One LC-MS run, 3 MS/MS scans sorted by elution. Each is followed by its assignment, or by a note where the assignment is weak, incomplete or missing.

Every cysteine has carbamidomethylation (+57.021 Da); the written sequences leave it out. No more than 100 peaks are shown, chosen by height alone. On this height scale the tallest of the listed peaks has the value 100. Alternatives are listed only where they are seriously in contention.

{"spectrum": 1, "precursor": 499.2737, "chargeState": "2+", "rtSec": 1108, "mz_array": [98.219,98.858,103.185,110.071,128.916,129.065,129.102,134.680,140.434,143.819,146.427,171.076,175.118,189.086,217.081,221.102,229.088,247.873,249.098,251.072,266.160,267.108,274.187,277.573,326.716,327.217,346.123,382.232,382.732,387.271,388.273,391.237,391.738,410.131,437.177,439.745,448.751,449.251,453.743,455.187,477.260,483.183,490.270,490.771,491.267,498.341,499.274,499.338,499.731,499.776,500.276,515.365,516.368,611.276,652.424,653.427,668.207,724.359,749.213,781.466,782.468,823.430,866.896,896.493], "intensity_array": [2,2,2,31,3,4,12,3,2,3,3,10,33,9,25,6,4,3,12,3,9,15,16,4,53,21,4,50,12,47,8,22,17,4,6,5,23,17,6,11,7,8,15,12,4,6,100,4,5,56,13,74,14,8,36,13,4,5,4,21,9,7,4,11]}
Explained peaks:
m/z 175.12: y1
m/z 274.19: y2
m/z 387.27: y3
m/z 515.37: y4
m/z 652.42: y5
m/z 326.72: y5²⁺
m/z 781.47: y6
m/z 391.24: y6²⁺
m/z 896.49: y7
m/z 448.75: y7²⁺
m/z 217.08: b2
m/z 346.12: b3
m/z 483.18: b4
m/z 611.28: b5
m/z 724.36: b6
m/z 823.43: b7
m/z 382.23: y6-H2O²⁺
m/z 439.75: y7-H2O²⁺
m/z 189.09: a2
m/z 455.19: a4
m/z 490.27: prec-H2O²⁺
m/z 499.27: prec²⁺
m/z 249.10: int(EH-H2O)
m/z 266.16: int(HK)
m/z 267.11: int(EH)
m/z 110.07: immonium H
m/z 327.22: y5²⁺ isotope
m/z 382.73: y6-H2O²⁺ isotope
m/z 388.27: y3 isotope
m/z 391.74: y6²⁺ isotope
m/z 449.25: y7²⁺ isotope
m/z 490.77: prec-H2O²⁺ isotope
m/z 499.78: prec²⁺ isotope
m/z 500.28: prec²⁺ 2nd isotope
m/z 516.37: y4 isotope
m/z 653.43: y5 isotope
m/z 782.47: y6 isotope
First choice: TDEHKLVR
Reliability: 99%
Cleavage: one end was not made by the enzyme

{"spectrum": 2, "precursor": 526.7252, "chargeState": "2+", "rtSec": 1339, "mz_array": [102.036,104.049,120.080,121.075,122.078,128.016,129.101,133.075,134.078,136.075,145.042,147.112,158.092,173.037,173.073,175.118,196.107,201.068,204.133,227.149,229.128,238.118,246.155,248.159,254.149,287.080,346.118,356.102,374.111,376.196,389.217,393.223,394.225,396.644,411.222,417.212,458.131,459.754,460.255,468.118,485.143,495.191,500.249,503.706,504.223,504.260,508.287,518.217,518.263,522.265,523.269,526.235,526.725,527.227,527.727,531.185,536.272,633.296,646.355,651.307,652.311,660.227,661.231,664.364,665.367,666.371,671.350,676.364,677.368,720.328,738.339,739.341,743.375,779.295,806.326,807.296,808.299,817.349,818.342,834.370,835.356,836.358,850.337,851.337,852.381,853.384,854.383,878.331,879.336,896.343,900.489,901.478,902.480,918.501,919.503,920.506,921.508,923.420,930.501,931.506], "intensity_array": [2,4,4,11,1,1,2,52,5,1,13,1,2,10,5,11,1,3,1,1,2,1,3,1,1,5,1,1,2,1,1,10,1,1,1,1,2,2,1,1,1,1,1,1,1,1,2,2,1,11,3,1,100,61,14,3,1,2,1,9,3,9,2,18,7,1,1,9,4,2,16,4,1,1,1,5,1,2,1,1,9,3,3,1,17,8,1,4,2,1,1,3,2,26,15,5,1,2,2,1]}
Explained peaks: -
First choice: no confident match

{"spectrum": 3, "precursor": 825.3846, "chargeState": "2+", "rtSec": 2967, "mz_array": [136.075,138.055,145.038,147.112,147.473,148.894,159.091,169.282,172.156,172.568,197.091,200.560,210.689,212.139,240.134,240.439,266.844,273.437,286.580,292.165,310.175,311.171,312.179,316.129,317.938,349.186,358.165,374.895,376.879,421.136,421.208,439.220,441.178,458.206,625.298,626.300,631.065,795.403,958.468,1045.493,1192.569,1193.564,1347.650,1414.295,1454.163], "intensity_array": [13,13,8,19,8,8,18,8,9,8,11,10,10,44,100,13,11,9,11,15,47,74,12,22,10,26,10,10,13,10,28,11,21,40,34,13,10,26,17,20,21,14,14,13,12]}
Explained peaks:
m/z 147.11: y1
m/z 310.18: y2
m/z 439.22: y3
m/z 625.30: y4
m/z 795.40: y6
m/z 958.47: y7
m/z 1045.49: y8
m/z 1192.57: y9
m/z 240.13: b2
m/z 311.17: b3
m/z 458.21: b4
m/z 292.17: y2-H2O
m/z 421.21: y3-H2O
m/z 441.18: b4-NH3
m/z 212.14: a2
m/z 316.13: int(WE)
m/z 136.08: immonium Y
m/z 159.09: immonium W
m/z 626.30: y4 isotope
m/z 1193.56: y9 isotope
First choice: [+26.0157]-VNAM[+15.9949]FSYGIWEYK
Reliability: 90%

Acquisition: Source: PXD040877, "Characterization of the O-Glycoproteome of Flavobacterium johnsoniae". The material is from Flavobacterium johnsoniae UW101. Sample details: strain: UW101; extract: SDS-PAGE gel bands, trypsin digest. Protease used: trypsin. The instrument was Orbitrap Fusion Lumos.